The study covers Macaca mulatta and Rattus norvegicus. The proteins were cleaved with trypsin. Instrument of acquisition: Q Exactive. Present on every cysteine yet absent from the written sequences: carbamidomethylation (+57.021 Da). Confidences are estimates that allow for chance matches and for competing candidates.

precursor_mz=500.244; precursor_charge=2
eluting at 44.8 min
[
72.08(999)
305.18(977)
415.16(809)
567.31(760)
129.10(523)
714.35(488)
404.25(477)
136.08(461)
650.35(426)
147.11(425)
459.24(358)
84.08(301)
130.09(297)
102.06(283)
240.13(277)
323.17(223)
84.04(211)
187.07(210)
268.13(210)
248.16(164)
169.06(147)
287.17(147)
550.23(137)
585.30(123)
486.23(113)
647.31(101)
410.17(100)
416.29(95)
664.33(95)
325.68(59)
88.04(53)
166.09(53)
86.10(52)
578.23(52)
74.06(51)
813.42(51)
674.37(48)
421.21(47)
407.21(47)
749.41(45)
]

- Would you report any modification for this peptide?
  Yes; oxidation on M4.

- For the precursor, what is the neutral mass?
  998.473 Da; that is (m/z − 1.00728) times 2.

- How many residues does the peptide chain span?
  9 amino acid residues.

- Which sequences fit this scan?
  - EGVM(+15.99)YVGTK (almost certain)

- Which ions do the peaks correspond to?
  * 72.08 = imm(V)
* 305.18 = y3
* 415.16 = b4-H2O
* 567.31 = y5
* 129.10 = y1-H2O
* 714.35 = y6
* 404.25 = y4
* 136.08 = imm(Y)
* 650.35 = y6-CH4SO
* 147.11 = y1
* 84.08 = imm(K-NH3)
* 130.09 = y1-NH3
* 102.06 = a1
* 84.04 = imm(E-H2O)
* 187.07 = b2
* 268.13 = b3-H2O
* 248.16 = y2
* 169.06 = b2-H2O
* 287.17 = y3-H2O
* 410.17 = internal-VM(+15.99)Y
* 578.23 = b5-H2O
* 74.06 = imm(T)
* 813.42 = y7
* 421.21 = internal-YVGT
* 407.21 = y7++
* 749.41 = y7-CH4SO

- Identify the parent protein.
  Gamma-synuclein (Sncg, Q63544, Rattus norvegicus), residues 35 to 43 (not unique: other genes encoding it, 2).

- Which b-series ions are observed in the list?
  b2.